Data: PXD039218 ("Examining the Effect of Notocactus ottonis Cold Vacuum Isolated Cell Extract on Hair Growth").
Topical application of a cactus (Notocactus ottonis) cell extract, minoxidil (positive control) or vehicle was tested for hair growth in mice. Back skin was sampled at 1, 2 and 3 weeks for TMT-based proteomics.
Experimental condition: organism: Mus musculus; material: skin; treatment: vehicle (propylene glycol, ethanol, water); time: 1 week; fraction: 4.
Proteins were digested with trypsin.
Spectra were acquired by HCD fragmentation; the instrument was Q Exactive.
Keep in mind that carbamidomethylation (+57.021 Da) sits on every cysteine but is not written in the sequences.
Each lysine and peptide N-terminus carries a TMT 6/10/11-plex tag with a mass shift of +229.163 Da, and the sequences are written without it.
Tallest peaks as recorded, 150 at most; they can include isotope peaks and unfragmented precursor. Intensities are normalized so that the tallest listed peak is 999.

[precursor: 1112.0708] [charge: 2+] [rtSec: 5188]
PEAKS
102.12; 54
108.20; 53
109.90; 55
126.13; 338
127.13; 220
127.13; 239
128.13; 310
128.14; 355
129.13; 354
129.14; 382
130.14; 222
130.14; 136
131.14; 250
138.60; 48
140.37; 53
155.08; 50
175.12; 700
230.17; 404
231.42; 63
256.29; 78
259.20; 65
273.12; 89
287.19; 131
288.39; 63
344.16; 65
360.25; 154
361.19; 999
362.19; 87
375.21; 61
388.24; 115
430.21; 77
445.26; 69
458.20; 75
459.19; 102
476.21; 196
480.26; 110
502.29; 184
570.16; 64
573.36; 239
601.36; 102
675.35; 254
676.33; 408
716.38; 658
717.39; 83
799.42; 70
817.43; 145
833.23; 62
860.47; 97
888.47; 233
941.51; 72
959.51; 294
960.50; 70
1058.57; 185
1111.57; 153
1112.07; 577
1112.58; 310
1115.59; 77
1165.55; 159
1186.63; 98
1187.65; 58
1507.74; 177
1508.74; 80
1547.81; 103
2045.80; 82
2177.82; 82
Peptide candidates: {"GTGGVDTAAVGAVFDISN(deam)ADR": "99%"}
Chemical formula: C91[13C]4H152N25[15N]O35 | Calculated mass: 2222.1018 Da | Precursor mass error: +11.4 ppm | Bond coverage: 16 of 20 | Precursor neutral mass: 2222.127 Da
Ions assigned:
y1 +R: 175.12
y3 +AD: 361.19
y4 +N(deam): 476.21
y6 +IS: 676.33
y11: 1165.55
y15: 1507.74
b1 +G: 287.19
b2 +T: 388.24
b3 +G: 445.26
b4 +G: 502.29
b5 +V: 601.36
b6 +D: 716.38
b7 +T: 817.43
b8 +A: 888.47
b9 +A: 959.51
b10 +V: 1058.57
b11 +G: 1115.59
b12 +A: 1186.63
b15 +VFD: 1547.81
y2-NH3: 273.12
y3-NH3: 344.16
y4-H2O: 458.20
y4-NH3: 459.19
b7-H2O: 799.42
b9-H2O: 941.51
a1: 259.20
a2: 360.25
a5: 573.36
p++: 1112.07
internal-GAVF: 375.21
cleaved tag: 230.17
tag reporter: 126.13
tag reporter: 127.13
tag reporter: 127.13
tag reporter: 128.13
tag reporter: 128.14
tag reporter: 129.13
tag reporter: 129.14
tag reporter: 130.14
tag reporter: 130.14
tag reporter: 131.14
y3 M+1: 362.19
b6 M+1: 717.39
b9 M+1: 960.50
p++ M+1: 1112.58
y15 M+1: 1508.74